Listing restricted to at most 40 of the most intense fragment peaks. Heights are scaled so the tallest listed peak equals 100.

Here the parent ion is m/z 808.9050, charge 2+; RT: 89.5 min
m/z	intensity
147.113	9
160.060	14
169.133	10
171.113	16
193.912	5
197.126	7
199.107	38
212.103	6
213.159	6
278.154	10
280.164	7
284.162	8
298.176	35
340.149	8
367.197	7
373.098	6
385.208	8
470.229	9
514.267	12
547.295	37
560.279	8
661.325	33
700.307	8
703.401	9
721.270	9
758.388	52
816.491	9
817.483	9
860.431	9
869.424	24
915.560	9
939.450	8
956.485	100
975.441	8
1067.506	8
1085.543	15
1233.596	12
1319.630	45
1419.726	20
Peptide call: TPVSFEPTPNPATMK - very strong
Elemental formula: C72H113N17O23S
Calculated monoisotopic mass: 1615.7916 Da
Cleavages seen: 10 of 14
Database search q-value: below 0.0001
From protein: NifU related protein (Bd2341, Q6MKP7)
Species: Bdellovibrio bacteriovorus
Order not shown by the fragments: T1-P2, P7-T8, P11-T13
Identified fragments: 147.113 [y1]; 171.113 [a2]; 199.107 [b2]; 212.103 [int. PN]; 278.154 [y2]; 280.164 [b3-H2O]; 284.162 [int. PVS]; 298.176 [b3]; 367.197 [b4-H2O]; 385.208 [b4]; 470.229 [y9-NH3++]; 514.267 [b5-H2O]; 547.295 [y5]; 661.325 [b6]; 758.388 [y7]; 939.450 [y9-NH3]; 956.485 [b9]; 1067.506 [y10-H2O]; 1085.543 [y10]; 1319.630 [y12]

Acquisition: Sample details: organism: Bdellovibrio bacteriovorus; material: cells; extract: whole cell extract; method: Q Exactive, HCD, 120 min gradient. enzyme=trypsin. MS2 fragmentation method: HCD.